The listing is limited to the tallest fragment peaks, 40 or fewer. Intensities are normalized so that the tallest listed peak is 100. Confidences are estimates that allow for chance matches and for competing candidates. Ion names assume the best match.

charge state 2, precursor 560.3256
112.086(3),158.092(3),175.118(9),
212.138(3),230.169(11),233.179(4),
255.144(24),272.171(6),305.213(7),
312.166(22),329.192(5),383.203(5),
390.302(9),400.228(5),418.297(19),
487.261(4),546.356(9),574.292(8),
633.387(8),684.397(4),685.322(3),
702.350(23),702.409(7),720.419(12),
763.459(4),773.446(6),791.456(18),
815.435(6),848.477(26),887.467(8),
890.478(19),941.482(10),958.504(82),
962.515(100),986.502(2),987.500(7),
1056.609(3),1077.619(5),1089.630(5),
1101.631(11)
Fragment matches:
mz,ion
175.12,y1 +R
272.17,y2 +P
329.19,y3 +G
400.23,y4 +A
487.26,y5 +S
574.29,y6 +S
702.35,y7 +Q
418.30,b1 +[TMTpro]-I
546.36,b2 +Q
633.39,b3 +S
720.42,b4 +S
791.46,b5 +A
848.48,b6 +G
158.09,y1-NH3
255.14,y2-NH3
312.17,y3-NH3
383.20,y4-NH3
685.32,y7-NH3
702.41,b4-H2O
773.45,b5-H2O
390.30,a1
763.46,a5
112.09,imm. R-NH3
305.21,tag ion
Best hit: [TMTpro]-IQSSAGPR, 0.99
Formula: C41[13C]7H83N13[15N]2O15
Calculated monoisotopic mass: 1118.6369 Da
Mass error: -0.2 ppm
Share of listed intensity explained: 46%
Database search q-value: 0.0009
Source protein: Catenin alpha-3 (Ctnna3, Q65CL1)
Species: Mus musculus
Neutral mass: 1118.637 Da
Stretches of unproven order: none

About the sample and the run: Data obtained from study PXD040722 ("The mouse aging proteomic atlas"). organism=Mus musculus. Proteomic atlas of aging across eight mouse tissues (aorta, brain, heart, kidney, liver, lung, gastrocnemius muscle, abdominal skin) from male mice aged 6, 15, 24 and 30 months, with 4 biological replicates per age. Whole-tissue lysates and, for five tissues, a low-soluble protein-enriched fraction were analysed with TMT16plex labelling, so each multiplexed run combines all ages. Experimental condition: strain: C57BL/6J; genotype: wild type; mixed in run: ages 6, 15, 24 and 30 months. Enzyme used for proteolysis: trypsin. Note that the instrument was Orbitrap Fusion Lumos.